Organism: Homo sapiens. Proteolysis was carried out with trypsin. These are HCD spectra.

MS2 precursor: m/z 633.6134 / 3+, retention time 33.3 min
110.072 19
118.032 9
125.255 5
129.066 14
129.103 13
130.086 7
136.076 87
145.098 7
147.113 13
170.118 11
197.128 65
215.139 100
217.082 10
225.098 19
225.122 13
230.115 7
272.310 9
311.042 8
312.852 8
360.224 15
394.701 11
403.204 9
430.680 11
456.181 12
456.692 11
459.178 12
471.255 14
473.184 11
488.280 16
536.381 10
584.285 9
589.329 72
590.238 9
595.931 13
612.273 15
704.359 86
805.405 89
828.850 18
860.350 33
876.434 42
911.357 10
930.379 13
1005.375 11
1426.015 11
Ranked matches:
1) EIYSHMTC(cam)ATDTQNVK as its M+1 isotope (90%)
Mods: carbamidomethylation on C8
Elemental formula: C78H124N22O29S2
Matched intensity: 65%
Observed mass: 1897.818 Da (M+1 peak)
Fragment assignments: imm. H at 110.072; y1-18 at 129.103; y1-17 at 130.086; imm. Y at 136.076; y1 at 147.113; a2 at 215.139; internal TD at 217.082; internal SH at 225.098; b2-18 at 225.122; internal TQ at 230.115; y3 at 360.224; y7^2 at 403.204; y4-17 at 471.255; y4 at 488.280; y5 at 589.329; b5-18 at 612.273; y6 at 704.359; y7 at 805.405; y8 at 876.434